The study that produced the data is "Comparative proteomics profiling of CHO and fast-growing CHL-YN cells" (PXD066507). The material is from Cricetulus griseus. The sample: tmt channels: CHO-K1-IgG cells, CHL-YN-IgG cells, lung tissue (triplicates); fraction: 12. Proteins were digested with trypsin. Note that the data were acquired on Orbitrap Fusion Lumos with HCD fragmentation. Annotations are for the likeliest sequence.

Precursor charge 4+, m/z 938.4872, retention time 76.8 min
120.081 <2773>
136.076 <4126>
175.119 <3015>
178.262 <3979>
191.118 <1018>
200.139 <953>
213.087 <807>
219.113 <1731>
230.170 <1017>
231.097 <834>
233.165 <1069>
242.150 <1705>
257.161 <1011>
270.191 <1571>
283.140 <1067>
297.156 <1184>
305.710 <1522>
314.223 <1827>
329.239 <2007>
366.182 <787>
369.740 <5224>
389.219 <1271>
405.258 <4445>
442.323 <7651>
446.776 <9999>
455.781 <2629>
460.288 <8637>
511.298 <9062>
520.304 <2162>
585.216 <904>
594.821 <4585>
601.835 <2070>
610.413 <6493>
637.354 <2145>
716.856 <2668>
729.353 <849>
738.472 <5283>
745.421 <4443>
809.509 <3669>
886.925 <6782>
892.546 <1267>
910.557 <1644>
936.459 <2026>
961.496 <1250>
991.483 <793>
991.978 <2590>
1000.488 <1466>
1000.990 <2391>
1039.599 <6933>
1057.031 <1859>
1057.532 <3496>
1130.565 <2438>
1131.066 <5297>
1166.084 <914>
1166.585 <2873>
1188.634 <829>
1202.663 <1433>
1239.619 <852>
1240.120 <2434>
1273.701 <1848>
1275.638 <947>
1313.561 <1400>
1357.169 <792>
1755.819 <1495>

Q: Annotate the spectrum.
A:
ion	m/z
y1 +R	175.119
y4 +SVV	460.288
y7 +AVD	745.421
y9 +TD	961.496
y11 +AR	1188.634
y11^2	594.821
y13^2 +ED	716.856
y16^2 +PQD	886.925
y17^2 +V	936.459
y18^2 +Q	1000.488
y19^2 +I	1057.031
y20^2 +F	1130.565
y21^2 +A	1166.084
y22^2 +F	1239.619
b1 +[TMT6plex]-V	329.239
b2 +L	442.323
b4 +PA	610.413
b5 +Q	738.472
b6 +A	809.509
b7 +T	910.557
b8 +E	1039.599
b9 +Y	1202.663
b10 +A	1273.701
y2-17	257.161
y16-17	1755.819
y18-18^2	991.483
y18-17^2	991.978
b7-18	892.546
AF-28 internal	191.118
TE-18 internal	213.087
AF internal	219.113
TE internal	231.097
IQ internal	242.150
PAQ internal	297.156
FAF internal	366.182
FIQ internal	389.219
PQDED internal	585.216
imm. F	120.081
imm. Y	136.076
intact tag	230.170
y18^2+i	1000.990
y19^2+i	1057.532
y20^2+i	1131.066
y22^2+i	1240.120

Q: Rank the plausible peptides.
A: [TMT6plex]-VLPAQATEYAFAFIQVPQDEDARTDAVDSVVR
Match probability: 99%

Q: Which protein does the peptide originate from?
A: Staphylococcal nuclease domain-containing protein (Snd1, A0A9J7JA06), residues 799 to 830 (other genes whose proteins hold it: 1).

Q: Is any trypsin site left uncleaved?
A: 1 missed: after R23.

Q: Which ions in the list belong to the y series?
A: y1, y4, y7, y9, y11, y13, y16, y17, y18, y19, y20, y21 and y22.